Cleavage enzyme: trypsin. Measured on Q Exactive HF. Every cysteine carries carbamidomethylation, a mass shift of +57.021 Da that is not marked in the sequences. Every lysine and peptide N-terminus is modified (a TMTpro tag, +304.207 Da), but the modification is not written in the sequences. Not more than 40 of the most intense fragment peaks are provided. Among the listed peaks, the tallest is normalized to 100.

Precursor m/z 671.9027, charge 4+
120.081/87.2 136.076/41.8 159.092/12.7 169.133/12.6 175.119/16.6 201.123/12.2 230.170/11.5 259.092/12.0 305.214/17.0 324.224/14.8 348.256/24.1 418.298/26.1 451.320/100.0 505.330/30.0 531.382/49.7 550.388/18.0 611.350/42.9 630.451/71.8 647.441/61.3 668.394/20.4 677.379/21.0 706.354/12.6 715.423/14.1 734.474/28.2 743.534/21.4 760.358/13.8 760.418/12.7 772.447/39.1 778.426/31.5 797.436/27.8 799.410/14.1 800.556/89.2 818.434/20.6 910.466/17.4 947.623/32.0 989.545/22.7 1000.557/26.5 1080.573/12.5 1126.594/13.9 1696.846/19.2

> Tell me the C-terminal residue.
K (lysine).

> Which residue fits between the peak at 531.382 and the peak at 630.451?
Observed difference: 99.069. Matching residue: valine (V). Residue mass: 99.068.

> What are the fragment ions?
y1 451.320 | y2 550.388 | y3 647.441 | y3++ 324.224 | y4 734.474 | b1 418.298 | b2 531.382 | b3 630.451 | b4 743.534 | b5 800.556 | b6 947.623 | y12-H2O++ 760.418 | internal IS 201.123 | imm. F 120.081 | imm. Y 136.076 | whole tag 305.214

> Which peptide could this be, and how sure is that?
* LIVIGFISGYQSPTGLSPVK, 99%
Another precursor seems to contribute: TVYETLDIGWQLLR, charge 3, m/z 671.04; its peaks: y1 175.119 | b2 505.330 | b3 668.394 | y5 715.423 | y6 772.447 | b4 797.436 | y8 1000.557 | b7 1126.594